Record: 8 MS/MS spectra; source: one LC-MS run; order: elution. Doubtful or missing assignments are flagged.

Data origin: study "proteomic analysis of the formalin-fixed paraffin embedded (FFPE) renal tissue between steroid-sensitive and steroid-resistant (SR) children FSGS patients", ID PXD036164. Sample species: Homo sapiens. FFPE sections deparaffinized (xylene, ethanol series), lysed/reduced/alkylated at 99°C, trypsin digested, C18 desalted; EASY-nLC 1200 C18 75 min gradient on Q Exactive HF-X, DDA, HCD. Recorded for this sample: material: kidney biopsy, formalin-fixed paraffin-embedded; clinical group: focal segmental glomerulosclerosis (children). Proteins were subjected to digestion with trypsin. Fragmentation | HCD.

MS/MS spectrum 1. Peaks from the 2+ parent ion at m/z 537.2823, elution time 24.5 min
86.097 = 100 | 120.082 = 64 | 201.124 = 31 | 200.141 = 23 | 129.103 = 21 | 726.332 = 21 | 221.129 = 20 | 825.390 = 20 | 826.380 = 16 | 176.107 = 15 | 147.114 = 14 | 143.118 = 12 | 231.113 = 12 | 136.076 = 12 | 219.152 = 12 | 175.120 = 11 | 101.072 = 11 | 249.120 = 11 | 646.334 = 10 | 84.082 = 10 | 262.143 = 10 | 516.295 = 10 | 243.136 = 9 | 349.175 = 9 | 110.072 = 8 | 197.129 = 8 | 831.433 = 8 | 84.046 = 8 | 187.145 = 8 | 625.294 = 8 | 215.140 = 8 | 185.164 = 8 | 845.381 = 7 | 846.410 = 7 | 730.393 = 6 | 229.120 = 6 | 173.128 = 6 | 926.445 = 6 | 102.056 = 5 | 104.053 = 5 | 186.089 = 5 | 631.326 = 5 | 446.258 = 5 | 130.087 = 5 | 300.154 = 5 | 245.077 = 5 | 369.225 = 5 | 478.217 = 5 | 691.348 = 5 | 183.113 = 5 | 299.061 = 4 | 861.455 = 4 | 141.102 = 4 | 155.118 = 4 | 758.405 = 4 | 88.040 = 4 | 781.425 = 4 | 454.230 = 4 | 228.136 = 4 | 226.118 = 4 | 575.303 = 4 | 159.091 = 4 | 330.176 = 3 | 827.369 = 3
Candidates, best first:
  [Formyl]-TLGQAEALDK (0.70)
Marked peaks: {"imm E-H2O": 84.046, "imm K-NH3": 84.082, "imm L/I": 86.097, "imm D": 88.040, "imm Q": 101.072, "a1": 102.056, "y1-H2O": 129.103, "y1-NH3": 130.087, "y1": 147.114, "a2": 215.140, "b2": 243.136, "y2": 262.143, "b3": 300.154, "y4": 446.258, "y5": 575.303, "y6": 646.334, "y8": 831.433}

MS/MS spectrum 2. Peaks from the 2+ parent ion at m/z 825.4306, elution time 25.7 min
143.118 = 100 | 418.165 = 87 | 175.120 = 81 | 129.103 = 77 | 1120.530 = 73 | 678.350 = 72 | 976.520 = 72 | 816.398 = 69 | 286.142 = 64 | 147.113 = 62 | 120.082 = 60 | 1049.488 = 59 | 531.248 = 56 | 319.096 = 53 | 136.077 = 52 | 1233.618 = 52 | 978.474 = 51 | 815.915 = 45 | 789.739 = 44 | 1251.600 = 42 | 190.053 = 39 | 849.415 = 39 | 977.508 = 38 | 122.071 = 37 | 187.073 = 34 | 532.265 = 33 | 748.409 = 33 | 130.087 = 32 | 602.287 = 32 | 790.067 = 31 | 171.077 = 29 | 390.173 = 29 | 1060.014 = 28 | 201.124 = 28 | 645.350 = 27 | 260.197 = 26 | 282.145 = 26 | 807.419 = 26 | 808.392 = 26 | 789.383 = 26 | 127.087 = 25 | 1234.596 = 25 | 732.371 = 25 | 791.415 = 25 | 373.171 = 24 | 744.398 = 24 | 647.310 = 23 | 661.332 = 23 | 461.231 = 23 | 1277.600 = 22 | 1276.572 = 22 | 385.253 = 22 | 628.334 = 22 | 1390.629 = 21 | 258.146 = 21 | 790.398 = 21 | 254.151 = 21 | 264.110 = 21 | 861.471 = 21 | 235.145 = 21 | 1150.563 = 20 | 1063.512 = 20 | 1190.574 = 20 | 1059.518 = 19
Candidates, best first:
  DAVITSNGTLPDK[Formyl]YK (0.85)
Cleavages seen: 8 of 14; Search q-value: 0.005
Marked peaks: {"y1-H2O": 129.103, "y1-NH3": 130.087, "imm Y": 136.077, "y1": 147.113, "b2": 187.073, "a3": 258.146, "b3": 286.142, "y9^2": 532.265, "y5-NH3": 661.332, "y5": 678.350, "y6": 791.415, "y10": 1150.563, "y11-H2O": 1233.618, "y11-NH3": 1234.596, "y11": 1251.600}

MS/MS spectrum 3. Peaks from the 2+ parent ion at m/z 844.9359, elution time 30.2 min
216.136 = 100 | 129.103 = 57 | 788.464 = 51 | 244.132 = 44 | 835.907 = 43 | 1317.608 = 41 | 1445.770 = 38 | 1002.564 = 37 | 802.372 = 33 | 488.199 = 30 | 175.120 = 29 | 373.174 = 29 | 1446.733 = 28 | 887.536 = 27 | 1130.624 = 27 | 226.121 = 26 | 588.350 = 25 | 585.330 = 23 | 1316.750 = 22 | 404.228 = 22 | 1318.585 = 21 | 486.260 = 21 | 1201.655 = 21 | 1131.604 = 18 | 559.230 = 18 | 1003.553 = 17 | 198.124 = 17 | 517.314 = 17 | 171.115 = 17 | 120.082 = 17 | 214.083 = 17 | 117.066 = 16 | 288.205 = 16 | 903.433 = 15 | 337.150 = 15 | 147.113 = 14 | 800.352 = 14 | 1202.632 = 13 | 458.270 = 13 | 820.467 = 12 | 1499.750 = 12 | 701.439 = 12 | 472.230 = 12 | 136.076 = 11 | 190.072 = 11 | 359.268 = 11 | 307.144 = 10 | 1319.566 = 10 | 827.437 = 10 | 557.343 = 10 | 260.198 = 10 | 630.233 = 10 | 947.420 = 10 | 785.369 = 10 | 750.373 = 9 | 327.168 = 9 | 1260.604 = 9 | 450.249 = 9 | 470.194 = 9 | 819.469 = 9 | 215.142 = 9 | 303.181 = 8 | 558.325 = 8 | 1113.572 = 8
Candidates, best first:
  [Carbamidomethyl]-SVEDAQDVSLALTQR (0.70)
Marked peaks: {"a1": 117.066, "y1": 175.120, "int. LT": 215.142, "a2": 216.136, "b2-H2O": 226.121, "b2": 244.132, "y2": 303.181, "b3": 373.174, "y3": 404.228, "b4-H2O": 470.194, "b4": 488.199, "y4": 517.314, "b5": 559.230, "y5": 588.350, "y6": 701.439, "y7": 788.464, "y8": 887.536, "y9": 1002.564, "y10": 1130.624, "y11": 1201.655}

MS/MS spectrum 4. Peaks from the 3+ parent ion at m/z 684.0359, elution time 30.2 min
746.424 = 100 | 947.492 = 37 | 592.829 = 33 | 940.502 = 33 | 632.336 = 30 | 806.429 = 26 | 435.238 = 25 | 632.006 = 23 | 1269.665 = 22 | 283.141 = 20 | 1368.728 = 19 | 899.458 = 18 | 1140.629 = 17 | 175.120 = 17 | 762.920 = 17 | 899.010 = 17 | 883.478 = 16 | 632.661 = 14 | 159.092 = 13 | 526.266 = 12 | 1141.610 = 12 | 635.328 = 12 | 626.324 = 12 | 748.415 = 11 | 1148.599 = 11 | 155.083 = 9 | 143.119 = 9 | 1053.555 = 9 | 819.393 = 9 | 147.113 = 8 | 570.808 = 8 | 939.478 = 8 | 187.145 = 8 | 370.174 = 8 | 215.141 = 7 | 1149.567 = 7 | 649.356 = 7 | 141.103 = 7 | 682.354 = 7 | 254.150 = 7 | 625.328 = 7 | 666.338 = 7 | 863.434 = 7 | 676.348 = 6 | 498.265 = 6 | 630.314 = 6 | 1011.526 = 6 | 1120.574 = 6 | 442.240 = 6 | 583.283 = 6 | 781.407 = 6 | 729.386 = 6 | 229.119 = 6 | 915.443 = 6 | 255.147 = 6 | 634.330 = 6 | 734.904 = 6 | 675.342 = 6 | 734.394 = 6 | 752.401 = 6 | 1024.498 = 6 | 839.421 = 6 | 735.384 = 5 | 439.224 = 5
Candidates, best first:
  [Carbamidomethyl]-VPGQSGVVESIGHPTLPYR (0.90)
Cleavages seen: 14 of 18; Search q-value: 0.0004
Marked peaks: {"int. PG": 155.083, "y1": 175.120, "int. TL-CO": 187.145, "int. TL": 215.141, "int. VE": 229.119, "b2": 254.150, "int. PGQ": 283.141, "int. PGQS": 370.174, "y3": 435.238, "b4": 439.224, "y7^2": 442.240, "a5": 498.265, "b5": 526.266, "y10^2": 570.808, "b6": 583.283, "y11-H2O^2": 626.324, "y5-NH3": 632.336, "y11^2": 635.328, "y5": 649.356, "y12-NH3^2": 676.348, "b7": 682.354, "y6-NH3": 729.386, "y13^2": 734.394, "y6": 746.424, "y14^2": 762.920, "b8": 781.407, "y15^2": 806.429, "y7": 883.478, "y8": 940.502, "y18^2": 947.492, "y10": 1140.629, "b12-H2O": 1149.567, "y11": 1269.665, "y12": 1368.728}

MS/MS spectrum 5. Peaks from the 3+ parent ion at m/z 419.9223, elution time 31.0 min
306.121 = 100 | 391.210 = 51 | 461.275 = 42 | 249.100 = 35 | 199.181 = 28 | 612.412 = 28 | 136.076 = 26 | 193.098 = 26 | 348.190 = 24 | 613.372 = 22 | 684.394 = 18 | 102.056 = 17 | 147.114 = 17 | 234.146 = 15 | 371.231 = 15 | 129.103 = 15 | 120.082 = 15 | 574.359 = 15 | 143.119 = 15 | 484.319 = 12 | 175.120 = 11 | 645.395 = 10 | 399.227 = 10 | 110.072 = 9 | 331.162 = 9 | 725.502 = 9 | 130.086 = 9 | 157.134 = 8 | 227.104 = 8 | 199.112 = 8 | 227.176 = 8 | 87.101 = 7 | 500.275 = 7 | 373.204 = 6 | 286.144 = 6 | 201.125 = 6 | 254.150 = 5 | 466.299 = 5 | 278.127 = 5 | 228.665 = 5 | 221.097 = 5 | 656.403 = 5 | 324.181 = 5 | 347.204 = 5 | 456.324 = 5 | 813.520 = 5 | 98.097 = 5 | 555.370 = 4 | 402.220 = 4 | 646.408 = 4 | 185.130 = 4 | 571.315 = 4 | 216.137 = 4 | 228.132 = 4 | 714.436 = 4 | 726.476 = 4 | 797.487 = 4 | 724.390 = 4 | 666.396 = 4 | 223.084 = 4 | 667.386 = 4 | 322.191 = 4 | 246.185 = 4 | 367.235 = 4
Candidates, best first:
  LK[Methyl]DLEALLNSK (0.70)
  LKD[Methyl]LEALLNSK (0.20)
The fragments leave the site open.
Marked peaks, taking the likeliest candidate: {"imm E": 102.056, "y1-H2O": 129.103, "y1-NH3": 130.086, "y1": 147.114, "y2-H2O": 216.137, "y2": 234.146, "y3-NH3": 331.162, "y3": 348.190, "b3": 371.231, "a4": 456.324, "y4": 461.275, "b4": 484.319, "int. K[Methyl]DLE": 500.275, "y5": 574.359, "y6": 645.395, "a6": 656.403, "b6": 684.394, "b7": 797.487}

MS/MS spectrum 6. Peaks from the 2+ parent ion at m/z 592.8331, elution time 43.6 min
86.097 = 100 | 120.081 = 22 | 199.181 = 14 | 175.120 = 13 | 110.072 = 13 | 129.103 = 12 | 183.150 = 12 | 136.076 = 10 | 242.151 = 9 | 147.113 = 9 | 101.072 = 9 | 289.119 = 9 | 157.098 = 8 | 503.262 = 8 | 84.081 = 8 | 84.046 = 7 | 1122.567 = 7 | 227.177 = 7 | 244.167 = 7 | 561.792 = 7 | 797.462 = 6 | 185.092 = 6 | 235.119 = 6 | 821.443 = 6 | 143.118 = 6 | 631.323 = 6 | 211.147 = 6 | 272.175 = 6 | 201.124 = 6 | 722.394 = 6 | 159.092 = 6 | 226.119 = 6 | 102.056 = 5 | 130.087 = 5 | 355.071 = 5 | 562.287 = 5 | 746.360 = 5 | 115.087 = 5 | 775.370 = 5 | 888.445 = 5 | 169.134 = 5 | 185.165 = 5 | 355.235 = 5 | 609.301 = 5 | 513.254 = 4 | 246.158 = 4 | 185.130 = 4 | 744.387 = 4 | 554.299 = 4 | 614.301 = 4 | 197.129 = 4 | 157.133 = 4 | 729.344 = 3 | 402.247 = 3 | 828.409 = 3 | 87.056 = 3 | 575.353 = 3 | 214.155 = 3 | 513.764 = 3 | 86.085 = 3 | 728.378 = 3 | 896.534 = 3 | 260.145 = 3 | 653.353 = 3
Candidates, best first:
  [Formyl]-YPVGVHFLPK (0.40)
Marked peaks: {"imm K-NH3": 84.081, "imm L/I": 86.097, "imm H": 110.072, "imm F": 120.081, "y1-H2O": 129.103, "y1-NH3": 130.087, "imm Y": 136.076, "y1": 147.113, "y2": 244.167, "b2": 289.119, "y7": 797.462, "b7": 828.409, "y8": 896.534}

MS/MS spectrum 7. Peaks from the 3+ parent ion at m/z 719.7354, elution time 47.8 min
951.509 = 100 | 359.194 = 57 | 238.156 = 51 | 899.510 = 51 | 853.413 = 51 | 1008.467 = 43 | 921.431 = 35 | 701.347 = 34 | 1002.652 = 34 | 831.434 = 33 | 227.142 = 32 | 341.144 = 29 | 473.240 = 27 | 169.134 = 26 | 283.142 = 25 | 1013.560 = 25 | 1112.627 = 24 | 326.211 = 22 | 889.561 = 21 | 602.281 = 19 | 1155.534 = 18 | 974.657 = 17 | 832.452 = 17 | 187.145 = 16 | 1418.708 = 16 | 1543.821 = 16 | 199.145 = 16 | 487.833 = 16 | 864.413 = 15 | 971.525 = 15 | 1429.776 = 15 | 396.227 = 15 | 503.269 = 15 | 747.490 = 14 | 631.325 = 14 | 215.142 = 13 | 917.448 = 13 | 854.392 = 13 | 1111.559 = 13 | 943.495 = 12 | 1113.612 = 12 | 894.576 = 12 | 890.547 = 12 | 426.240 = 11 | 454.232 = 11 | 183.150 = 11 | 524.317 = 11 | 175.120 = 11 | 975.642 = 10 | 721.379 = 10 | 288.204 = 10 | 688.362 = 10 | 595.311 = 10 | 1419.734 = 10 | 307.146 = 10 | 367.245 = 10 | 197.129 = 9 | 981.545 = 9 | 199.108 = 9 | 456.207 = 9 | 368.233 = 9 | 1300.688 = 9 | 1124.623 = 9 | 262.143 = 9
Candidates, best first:
  VK[Formyl]PIRPIGIFSGYVENPDK (0.65)
  [Formyl]-VKPIRPIGIFSGYVENPDK (0.25)
The fragments leave the site open.
Marked peaks, taking the likeliest candidate: {"b2-H2O": 238.156, "y2": 262.143, "int. ENP": 341.144, "y3": 359.194, "int. PIR": 367.245, "y4-NH3": 456.207, "y4": 473.240, "y5": 602.281, "y6": 701.347, "y7": 864.413, "b8": 889.561, "y8": 921.431, "y17^2": 951.509, "a9": 974.657, "b9": 1002.652, "y9": 1008.467, "y10": 1155.534}

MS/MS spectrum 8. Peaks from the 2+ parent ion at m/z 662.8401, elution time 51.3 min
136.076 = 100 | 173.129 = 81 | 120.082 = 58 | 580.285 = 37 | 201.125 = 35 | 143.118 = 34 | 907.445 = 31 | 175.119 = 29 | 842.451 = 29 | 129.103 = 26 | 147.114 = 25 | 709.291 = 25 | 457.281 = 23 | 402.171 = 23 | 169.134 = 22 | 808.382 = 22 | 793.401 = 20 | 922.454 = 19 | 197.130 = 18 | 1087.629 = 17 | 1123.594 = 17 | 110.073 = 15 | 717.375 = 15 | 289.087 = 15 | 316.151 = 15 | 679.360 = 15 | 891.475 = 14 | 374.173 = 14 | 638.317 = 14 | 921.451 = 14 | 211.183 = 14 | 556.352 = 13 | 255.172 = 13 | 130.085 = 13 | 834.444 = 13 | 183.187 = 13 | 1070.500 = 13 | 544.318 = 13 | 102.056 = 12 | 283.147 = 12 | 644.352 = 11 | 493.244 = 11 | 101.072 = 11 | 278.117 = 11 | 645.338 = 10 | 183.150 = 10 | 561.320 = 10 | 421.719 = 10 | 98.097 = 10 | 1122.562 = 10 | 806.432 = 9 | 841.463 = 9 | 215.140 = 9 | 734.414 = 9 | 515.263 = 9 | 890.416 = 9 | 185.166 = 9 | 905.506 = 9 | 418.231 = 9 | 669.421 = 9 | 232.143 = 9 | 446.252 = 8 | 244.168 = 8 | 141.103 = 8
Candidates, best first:
  [Formyl]-LLYNNVSNFGR (0.85)
Cleavages seen: 8 of 10; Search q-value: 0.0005
Marked peaks: {"imm F": 120.082, "imm Y": 136.076, "y1": 175.119, "y2": 232.143, "b2": 255.172, "b3": 418.231, "y4": 493.244, "y5": 580.285, "y6": 679.360, "y7": 793.401, "y8-NH3": 890.416, "y8": 907.445, "y9": 1070.500}